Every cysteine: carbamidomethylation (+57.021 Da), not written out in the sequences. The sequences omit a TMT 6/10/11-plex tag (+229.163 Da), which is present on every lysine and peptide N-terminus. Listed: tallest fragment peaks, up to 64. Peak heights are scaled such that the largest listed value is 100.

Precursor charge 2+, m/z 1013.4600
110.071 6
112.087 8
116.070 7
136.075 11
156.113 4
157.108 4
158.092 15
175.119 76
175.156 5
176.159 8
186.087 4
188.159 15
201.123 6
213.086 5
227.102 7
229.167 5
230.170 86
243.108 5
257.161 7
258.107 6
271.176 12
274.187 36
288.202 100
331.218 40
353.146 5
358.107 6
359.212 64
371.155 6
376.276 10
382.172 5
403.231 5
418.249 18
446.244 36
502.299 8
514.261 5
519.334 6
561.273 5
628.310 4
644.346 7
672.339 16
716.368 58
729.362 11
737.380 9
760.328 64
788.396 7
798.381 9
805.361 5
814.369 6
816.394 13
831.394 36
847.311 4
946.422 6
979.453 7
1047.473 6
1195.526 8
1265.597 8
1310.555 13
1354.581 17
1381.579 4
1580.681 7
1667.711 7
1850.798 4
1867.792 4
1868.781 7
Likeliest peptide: ESPEGSYTDDANQEVR
Confidence in the match: 99%
Modifications: only the fixed ones | Chemical formula: C80[13C]4H129N22[15N]O35 | Theoretical neutral mass: 2024.9126 Da | Precursor mass error: -3.5 ppm | Matched intensity: 67% | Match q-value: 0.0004 | Observed mass: 2024.905 Da | Order not fixed by the main ion series: P3-E4, A11-Q13
Annotation: {"intact tag": 230.17, "y1": 175.12, "b1": 359.21, "y6": 716.37, "a1": 331.22, "b2": 446.24, "y2": 274.19, "y7": 831.39, "a2": 418.25, "y12": 1354.58, "b4": 672.34, "y1-NH3": 158.09, "b6": 816.39, "b10": 1310.56, "immonium Y": 136.08, "b5": 729.36, "b6-H2O": 798.38, "immonium R-NH3": 112.09, "b9": 1195.53, "b7": 979.45, "a4": 644.35, "y2-NH3": 257.16, "y14": 1580.68, "int. PE": 227.10, "a6": 788.40, "y15": 1667.71, "y9": 1047.47, "int. QE": 258.11, "y7-NH3": 814.37, "int. SPEG": 371.16, "y8": 946.42, "y3": 403.23, "y4-NH3": 514.26, "int. NQ": 243.11, "int. AN": 186.09, "y1-H2O": 157.11, "y5-NH3": 628.31}

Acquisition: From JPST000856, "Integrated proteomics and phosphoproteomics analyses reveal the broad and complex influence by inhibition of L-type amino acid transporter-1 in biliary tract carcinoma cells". The sample under study is from Homo sapiens. The sample: strain: KKU-100; material: biliary tract cancer cells; extract: whole proteome. enzyme=trypsin. Analysis was carried out on Q Exactive.